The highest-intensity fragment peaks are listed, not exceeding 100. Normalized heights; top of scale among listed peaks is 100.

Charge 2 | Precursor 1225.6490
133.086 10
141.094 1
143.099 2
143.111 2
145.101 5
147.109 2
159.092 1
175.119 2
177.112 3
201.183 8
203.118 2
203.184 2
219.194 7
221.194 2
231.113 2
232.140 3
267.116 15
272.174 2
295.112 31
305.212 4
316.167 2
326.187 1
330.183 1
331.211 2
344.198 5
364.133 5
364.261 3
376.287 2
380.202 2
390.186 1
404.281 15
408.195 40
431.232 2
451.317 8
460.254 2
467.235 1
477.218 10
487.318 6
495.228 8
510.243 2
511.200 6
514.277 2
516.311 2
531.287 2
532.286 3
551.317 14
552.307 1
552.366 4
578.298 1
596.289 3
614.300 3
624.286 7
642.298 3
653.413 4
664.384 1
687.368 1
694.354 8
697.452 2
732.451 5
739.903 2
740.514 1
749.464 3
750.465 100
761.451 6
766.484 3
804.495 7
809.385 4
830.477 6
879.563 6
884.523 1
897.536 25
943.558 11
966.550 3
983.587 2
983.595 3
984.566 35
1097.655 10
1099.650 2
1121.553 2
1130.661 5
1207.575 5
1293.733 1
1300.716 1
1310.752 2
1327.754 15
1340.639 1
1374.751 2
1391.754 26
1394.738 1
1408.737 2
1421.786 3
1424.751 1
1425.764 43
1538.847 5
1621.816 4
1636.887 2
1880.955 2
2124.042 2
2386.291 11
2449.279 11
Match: (itraq8)-VM(ox)PIC(triox)LPSK(itraq8)DYAEVGR [90%]
Formula: C92[13C]14H176N26[15N]2O33S2 | Monoisotopic mass: 2449.2806 Da | Mass error: +1.1 ppm | Matched intensity: 18% | Order not shown by the fragments: P3-I4, P7-K9
Peak labels: 175.119: y1 | 232.140: y2 | 331.211: y3 | 460.254: y4 | 531.287: y5 | 694.354: y6 | 809.385: y7 | 1425.764: y10 | 1538.847: y11 | 404.281: b1 | 551.317: b2 | 761.451: b4 | 1408.737: y10-NH3 | 487.318: b2-CH4SO | 697.452: b4-CH4SO | 376.287: a1 | 305.212: tag ion

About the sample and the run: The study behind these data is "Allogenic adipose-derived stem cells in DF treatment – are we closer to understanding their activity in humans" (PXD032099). The sample was obtained from Homo sapiens. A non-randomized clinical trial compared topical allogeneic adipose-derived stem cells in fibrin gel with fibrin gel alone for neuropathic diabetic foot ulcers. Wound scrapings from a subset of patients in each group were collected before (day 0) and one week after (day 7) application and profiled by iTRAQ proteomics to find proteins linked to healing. Conditions of this sample: material: wound scraping; clinical group: neuropathic diabetic foot ulcer. Protease used: trypsin. Spectrometer: Q Exactive. The software merged each recognised isotope cluster into one peak at charge 1.